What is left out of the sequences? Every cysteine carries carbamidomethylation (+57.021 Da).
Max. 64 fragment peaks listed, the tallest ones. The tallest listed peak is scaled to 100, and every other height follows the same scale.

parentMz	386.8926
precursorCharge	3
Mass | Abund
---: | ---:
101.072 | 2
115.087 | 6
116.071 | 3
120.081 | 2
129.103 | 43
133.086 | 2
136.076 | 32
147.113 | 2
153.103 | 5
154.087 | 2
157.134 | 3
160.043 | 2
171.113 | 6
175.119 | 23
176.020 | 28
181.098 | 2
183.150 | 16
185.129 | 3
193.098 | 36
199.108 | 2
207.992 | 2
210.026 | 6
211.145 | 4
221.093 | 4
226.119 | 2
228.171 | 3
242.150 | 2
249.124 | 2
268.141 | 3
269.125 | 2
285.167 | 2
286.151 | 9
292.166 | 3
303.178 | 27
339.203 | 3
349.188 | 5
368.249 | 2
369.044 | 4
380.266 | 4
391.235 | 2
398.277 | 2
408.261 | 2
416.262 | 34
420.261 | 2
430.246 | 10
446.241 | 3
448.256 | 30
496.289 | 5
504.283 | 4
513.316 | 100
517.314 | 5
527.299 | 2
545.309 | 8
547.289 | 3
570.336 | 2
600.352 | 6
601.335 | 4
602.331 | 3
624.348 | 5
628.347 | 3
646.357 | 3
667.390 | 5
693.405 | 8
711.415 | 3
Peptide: GYKVPTPIQR
Reliability: high
Elemental formula: C53H87N15O14
Theoretical neutral mass: 1157.6557 Da
Cleavages seen: 8 of 9
From protein: ATP-dependent RNA helicase DDX54 (Ddx54, Q8K4L0)
Residues the ladder does not order: G1-Y2
Identified fragments:
m/z 175.119: y1
m/z 303.178: y2
m/z 416.262: y3
m/z 513.316: y4
m/z 711.415: y6
m/z 221.093: b2
m/z 349.188: b3
m/z 448.256: b4
m/z 545.309: b5
m/z 646.357: b6
m/z 285.167: y2-H2O
m/z 286.151: y2-NH3
m/z 496.289: y4-NH3
m/z 693.405: y6-H2O
m/z 430.246: b4-H2O
m/z 527.299: b5-H2O
m/z 628.347: b6-H2O
m/z 193.098: a2
m/z 420.261: a4
m/z 517.314: a5
m/z 171.113: int PT-CO
m/z 181.098: int PT-H2O
m/z 183.150: int PI-CO
m/z 199.108: int PT
m/z 211.145: int PI
m/z 228.171: int KV
m/z 242.150: int IQ
m/z 292.166: int YK
m/z 339.203: int PIQ
m/z 391.235: int YKV
m/z 101.072: immonium Q
m/z 136.076: immonium Y

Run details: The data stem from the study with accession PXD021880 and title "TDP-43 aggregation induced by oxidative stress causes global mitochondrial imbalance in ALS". Sampled organism(s): Mus musculus. Protease: trypsin. The data come from Q Exactive HF. Note that fragments of known charge are reported as if singly charged.